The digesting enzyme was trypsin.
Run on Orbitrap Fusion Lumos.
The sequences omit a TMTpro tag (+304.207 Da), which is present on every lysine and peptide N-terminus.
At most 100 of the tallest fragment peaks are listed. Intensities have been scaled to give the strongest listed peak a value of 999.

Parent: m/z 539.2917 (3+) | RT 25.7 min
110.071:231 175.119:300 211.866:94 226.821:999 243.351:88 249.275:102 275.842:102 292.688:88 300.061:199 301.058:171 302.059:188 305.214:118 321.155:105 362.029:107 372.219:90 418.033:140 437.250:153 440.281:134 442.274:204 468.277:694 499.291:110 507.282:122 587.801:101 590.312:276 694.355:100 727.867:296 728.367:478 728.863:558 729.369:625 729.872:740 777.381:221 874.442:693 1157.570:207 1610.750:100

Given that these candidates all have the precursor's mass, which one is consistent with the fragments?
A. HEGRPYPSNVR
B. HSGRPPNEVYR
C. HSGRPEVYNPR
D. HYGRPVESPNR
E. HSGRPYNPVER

Option B.

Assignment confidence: high, 99%
Peak assignments: 175.119 (y1); 437.250 (y3); 777.381 (y6); 874.442 (y7); 587.801 (y10++); 442.274 (b1); 590.312 (b8++); 321.155 (y2-NH3); 1157.570 (y10-NH3); 110.071 (imm. H); 305.214 (cleaved tag)